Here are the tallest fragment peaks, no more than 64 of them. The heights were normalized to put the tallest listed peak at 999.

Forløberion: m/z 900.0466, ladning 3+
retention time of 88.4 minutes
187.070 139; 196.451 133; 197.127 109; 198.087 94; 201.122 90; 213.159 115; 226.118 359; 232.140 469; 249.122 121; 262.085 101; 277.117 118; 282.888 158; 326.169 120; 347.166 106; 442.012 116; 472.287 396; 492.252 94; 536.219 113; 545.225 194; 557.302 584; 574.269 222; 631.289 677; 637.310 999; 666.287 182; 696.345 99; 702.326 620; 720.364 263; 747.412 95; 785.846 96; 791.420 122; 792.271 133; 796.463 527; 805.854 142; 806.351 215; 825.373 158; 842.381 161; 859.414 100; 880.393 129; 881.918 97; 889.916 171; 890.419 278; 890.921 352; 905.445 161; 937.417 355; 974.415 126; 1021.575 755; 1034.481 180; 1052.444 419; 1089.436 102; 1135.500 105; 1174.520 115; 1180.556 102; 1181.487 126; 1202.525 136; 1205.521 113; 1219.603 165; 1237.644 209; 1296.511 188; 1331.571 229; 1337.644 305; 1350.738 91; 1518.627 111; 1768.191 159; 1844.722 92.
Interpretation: C[+57.0215]EDC[+57.0215]ARPLSIEADEN[+0.9840]GC[+57.0215]YPLDGR - 0.99
Chemical formula: C108H168N32O43S3
Calculated mass: 2697.1105 Da
Cleavages seen: 13 of 22
Protein match: Zyxin (zyx, A0A671WFN3)
Protein positions: 588-610
Taxon: Sparus aurata
Precursor neutral mass: 2697.118 Da
Fragment ions:
187.070 139 <?>; 196.451 133 <?>; 197.127 109 <?>; 198.087 94 <?>; 201.122 90 <?>; 213.159 115 <?>; 226.118 359 <?>; 232.140 469 <y2>; 249.122 121 <?>; 262.085 101 <a2>; 277.117 118 <?>; 282.888 158 <?>; 326.169 120 <int(PLD)>; 347.166 106 <y3>; 442.012 116 <?>; 472.287 396 <?>; 492.252 94 <?>; 536.219 113 <b9-H2O(2+)>; 545.225 194 <b9(2+)>; 557.302 584 <y5>; 574.269 222 <?>; 631.289 677 <?>; 637.310 999 <?>; 666.287 182 <b11(2+)>; 696.345 99 <?>; 702.326 620 <?>; 720.364 263 <y6>; 747.412 95 <?>; 785.846 96 <?>; 791.420 122 <?>; 792.271 133 <b6>; 796.463 527 <?>; 805.854 142 <?>; 806.351 215 <?>; 825.373 158 <?>; 842.381 161 <?>; 859.414 100 <?>; 880.393 129 <y7>; 881.918 97 <?>; 889.916 171 <?>; 890.419 278 <?>; 890.921 352 <?>; 905.445 161 <?>; 937.417 355 <y8>; 974.415 126 <?>; 1021.575 755 <?>; 1034.481 180 <?>; 1052.444 419 <y9>; 1089.436 102 <b9>; 1135.500 105 <?>; 1174.520 115 <?>; 1180.556 102 <?>; 1181.487 126 <y10>; 1202.525 136 <b10>; 1205.521 113 <?>; 1219.603 165 <?>; 1237.644 209 <?>; 1296.511 188 <y11>; 1331.571 229 <b11>; 1337.644 305 <?>; 1350.738 91 <?>; 1518.627 111 <?>; 1768.191 159 <?>; 1844.722 92 <?>.

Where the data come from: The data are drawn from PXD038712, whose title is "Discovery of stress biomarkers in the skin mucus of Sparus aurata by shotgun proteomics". Sample from Sparus aurata. Sample details: material: skin mucus; treatment: hypoxia. Digest: trypsin. Acquisition instrument: Q Exactive.